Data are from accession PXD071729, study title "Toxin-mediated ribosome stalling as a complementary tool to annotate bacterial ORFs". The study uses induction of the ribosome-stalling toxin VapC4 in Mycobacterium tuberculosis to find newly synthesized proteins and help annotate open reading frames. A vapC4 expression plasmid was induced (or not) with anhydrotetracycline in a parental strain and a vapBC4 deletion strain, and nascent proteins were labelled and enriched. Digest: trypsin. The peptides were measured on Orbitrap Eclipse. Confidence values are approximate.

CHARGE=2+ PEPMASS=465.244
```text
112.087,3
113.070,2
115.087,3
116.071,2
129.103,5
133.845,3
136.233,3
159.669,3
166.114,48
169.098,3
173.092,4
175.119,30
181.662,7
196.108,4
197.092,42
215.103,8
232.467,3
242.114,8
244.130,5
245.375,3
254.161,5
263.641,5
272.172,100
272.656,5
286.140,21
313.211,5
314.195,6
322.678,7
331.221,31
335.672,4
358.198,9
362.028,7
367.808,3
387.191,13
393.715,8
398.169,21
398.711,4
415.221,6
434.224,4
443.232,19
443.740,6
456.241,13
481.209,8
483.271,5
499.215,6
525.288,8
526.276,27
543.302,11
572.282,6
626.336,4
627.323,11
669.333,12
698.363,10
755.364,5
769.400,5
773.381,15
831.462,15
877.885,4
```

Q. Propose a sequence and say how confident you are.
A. (+42.01)-TAATPDRR, secure

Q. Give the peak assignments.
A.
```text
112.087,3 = imm(R-NH3)
113.070,2 = ?
115.087,3 = ?
116.071,2 = a1
129.103,5 = ?
133.845,3 = ?
136.233,3 = ?
159.669,3 = ?
166.114,48 = ?
169.098,3 = ?
173.092,4 = AT internal
175.119,30 = y1
181.662,7 = ?
196.108,4 = ?
197.092,42 = b2-H2O
215.103,8 = b2
232.467,3 = ?
242.114,8 = ?
244.130,5 = AAT internal
245.375,3 = ?
254.161,5 = ?
263.641,5 = y4-NH3^2
272.172,100 = ?
272.656,5 = ?
286.140,21 = b3
313.211,5 = y2-H2O
314.195,6 = y2-NH3
322.678,7 = y5^2
331.221,31 = y2
335.672,4 = ?
358.198,9 = y6^2
362.028,7 = ?
367.808,3 = ?
387.191,13 = b4
393.715,8 = y7^2
398.169,21 = ?
398.711,4 = ?
415.221,6 = ?
434.224,4 = ?
443.232,19 = ?
443.740,6 = ?
456.241,13 = precursor-H2O^2
481.209,8 = ?
483.271,5 = ?
499.215,6 = ?
525.288,8 = y4-H2O
526.276,27 = y4-NH3
543.302,11 = y4
572.282,6 = ?
626.336,4 = y5-H2O
627.323,11 = y5-NH3
669.333,12 = ?
698.363,10 = y6-NH3
755.364,5 = b7
769.400,5 = y7-NH3
773.381,15 = ?
831.462,15 = ?
877.885,4 = ?
```

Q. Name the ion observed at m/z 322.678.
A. m/z 322.678 corresponds to y5^2, i.e. the last 5 residues (TPDRR), charge 2+.